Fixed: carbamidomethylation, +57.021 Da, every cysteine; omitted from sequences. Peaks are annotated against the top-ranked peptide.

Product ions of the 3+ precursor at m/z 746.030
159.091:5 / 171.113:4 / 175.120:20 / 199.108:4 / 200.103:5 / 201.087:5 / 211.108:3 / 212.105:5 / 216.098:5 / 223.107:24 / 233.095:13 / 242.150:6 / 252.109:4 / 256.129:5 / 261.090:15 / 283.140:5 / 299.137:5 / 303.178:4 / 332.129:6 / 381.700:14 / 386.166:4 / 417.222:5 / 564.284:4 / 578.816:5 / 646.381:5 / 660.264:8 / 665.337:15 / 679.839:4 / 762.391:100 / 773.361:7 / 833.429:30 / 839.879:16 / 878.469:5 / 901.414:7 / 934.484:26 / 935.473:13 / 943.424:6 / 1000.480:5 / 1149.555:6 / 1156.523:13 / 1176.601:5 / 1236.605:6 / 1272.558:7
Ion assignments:
- 171.11: int PT-CO
- 175.12: y1+
- 199.11: int PT
- 200.10: int AQ
- 201.09: int EA
- 216.10: int SQ
- 233.10: a2+
- 242.15: int LQ
- 261.09: b2+
- 303.18: y2+
- 332.13: b3+
- 381.70: y6++
- 417.22: y3+
- 564.28: y4+
- 660.26: b6+
- 665.34: y5+
- 762.39: y6+
- 773.36: b7+
- 833.43: y7+
- 901.41: b8+
- 934.48: y8+
- 1000.48: b9+
- 1149.56: y10+
- 1156.52: b11-H2O+
- 1236.61: y11+
Possible peptides:
#1 MEAQAELQVSSQTAPTFNQR (confidence 99%)
Molecular formula: C93H150N28O34S; Share of listed intensity explained: 73%; Bonds covered: 15 of 19; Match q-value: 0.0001; Protein match: Peroxidasin (DPMN_039541, A0A9D4CW58); Position in protein: 56-75; Protein's organism: Dreissena polymorpha

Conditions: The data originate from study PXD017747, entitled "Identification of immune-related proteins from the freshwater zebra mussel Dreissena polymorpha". Source species: Dreissena polymorpha. Digested with trypsin. MS instrument: Q Exactive HF.